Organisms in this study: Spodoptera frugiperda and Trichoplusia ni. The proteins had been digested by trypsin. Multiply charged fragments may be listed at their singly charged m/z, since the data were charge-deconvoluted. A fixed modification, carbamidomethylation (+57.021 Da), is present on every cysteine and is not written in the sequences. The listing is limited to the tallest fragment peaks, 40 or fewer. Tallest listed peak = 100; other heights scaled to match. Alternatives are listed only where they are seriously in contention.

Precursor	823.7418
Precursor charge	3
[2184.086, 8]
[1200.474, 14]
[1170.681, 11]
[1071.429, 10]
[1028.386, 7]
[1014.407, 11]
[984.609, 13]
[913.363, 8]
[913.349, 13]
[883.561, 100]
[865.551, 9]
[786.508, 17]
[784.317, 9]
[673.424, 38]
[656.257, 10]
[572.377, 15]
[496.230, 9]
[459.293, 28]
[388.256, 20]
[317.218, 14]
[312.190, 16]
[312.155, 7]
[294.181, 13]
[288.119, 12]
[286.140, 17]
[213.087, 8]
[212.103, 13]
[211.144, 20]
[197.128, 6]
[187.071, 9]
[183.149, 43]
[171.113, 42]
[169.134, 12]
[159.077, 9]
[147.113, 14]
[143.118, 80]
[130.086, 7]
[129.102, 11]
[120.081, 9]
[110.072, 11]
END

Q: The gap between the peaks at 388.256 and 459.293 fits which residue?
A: The difference is 71.037, which corresponds to alanine (A), residue mass 71.037.

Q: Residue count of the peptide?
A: Length: 23 residues.

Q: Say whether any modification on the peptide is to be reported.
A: Modifications to report: none.

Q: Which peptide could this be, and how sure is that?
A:
* GLDPNFHCQETGETPLTIAAGLK, high, 99%

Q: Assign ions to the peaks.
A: H immonium 110.072; F immonium 120.081; y1-H2O 129.102; y1-NH3 130.086; a2 143.118; y1 147.113; internal TG 159.077; b2 171.113; internal PL-CO 183.149; internal GE 187.071; internal PL 211.144; internal PN 212.103; internal DP 213.087; b3 286.140; internal ETG 288.119; internal TPL-H2O 294.181; internal TPL 312.190; y3 317.218; y4 388.256; y5 459.293; internal PNFH 496.230; y6 572.377; internal PNFHC 656.257; y7 673.424; internal PNFHCQ 784.317; y8 786.508; y9-H2O 865.551; y9 883.561; y10 984.609; y12 1170.681; y20 2184.086